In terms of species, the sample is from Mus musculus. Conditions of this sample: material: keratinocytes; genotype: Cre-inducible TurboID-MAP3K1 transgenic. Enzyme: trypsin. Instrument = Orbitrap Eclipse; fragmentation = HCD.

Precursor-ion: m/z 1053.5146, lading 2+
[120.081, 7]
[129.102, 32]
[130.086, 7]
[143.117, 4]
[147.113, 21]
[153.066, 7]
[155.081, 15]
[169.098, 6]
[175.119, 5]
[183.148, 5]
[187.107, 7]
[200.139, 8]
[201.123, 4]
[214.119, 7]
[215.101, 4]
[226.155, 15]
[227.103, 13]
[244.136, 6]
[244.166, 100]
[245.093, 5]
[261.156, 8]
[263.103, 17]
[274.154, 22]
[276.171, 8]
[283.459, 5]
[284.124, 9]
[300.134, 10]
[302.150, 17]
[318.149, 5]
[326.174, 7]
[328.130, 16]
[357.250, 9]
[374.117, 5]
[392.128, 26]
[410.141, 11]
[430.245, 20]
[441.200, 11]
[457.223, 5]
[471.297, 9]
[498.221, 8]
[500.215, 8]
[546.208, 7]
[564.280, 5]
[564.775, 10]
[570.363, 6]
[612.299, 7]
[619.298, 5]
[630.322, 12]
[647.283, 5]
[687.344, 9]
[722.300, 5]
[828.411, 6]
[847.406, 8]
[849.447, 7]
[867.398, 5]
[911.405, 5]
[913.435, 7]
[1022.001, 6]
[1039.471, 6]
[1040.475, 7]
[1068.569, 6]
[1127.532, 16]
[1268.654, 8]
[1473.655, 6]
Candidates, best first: {"(fo)-FSM(ox)PGFKAEGPEVDVNLPK": "25%", "FS(fo)M(ox)PGFKAEGPEVDVNLPK": "10%"}
Ions assigned, taking the likeliest candidate: 120.081 -> immonium F; 129.102 -> y1-18; 130.086 -> y1-17; 147.113 -> y1; 226.155 -> y2-18; 244.166 -> y2; 245.093 -> b2-18; 263.103 -> b2; 284.124 -> internal EGP; 302.150 -> internal PGF; 326.174 -> internal PEV; 357.250 -> y3; 392.128 -> b3-18; 410.141 -> b3; 430.245 -> internal PGFK; 441.200 -> internal PEVD; 471.297 -> y4; 500.215 -> b5-64; 546.208 -> b5-18; 570.363 -> y5; 630.322 -> internal PGFKAE; 647.283 -> b6-64; 1039.471 -> b9; 1040.475 -> b9 13C